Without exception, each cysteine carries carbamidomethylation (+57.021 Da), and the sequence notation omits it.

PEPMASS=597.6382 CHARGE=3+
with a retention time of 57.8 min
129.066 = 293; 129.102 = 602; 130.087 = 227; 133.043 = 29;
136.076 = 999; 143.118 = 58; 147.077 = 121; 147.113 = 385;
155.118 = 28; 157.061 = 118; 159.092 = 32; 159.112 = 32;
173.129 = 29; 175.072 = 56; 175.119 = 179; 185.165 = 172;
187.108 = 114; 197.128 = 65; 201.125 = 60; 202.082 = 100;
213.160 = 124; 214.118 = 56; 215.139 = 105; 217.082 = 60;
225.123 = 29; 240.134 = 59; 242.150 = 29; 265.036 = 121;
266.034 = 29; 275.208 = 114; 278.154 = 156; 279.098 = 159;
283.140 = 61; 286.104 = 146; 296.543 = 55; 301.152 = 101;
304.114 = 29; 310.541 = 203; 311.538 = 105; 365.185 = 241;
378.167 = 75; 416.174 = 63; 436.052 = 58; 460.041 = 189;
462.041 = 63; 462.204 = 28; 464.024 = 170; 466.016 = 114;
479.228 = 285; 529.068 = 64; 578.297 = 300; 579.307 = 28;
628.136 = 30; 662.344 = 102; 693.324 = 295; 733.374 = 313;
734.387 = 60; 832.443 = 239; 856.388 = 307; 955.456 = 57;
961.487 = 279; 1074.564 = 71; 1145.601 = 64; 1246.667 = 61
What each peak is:
y1+ +K 147.113
y2+ +K 275.208
y5+ +EEE 662.344
y6+ +A 733.374
y7+ +V 832.443
y8+ +E 961.487
y9+ +I 1074.564
y10+ +A 1145.601
y11+ +T 1246.667
b2+ +SS 175.072
b3+ +E 304.114
y1-H2O+ 129.102
y1-NH3+ 130.087
b2-H2O+ 157.061
b3-H2O+ 286.104
a2+ 147.077
int. QTA-H2O 283.140
int. QTA 301.152
Top candidate: SSELQTAIEVAEEEKK, 0.99
Precursor mass error: -1.0 ppm; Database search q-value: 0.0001; Neutral mass: 1789.893 Da; Stretches of unproven order: L4-Q5

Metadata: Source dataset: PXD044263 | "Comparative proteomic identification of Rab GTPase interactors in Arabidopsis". Sample origin: Arabidopsis thaliana. Enzymatic digestion was performed using trypsin. Note that the instrument was Q Exactive.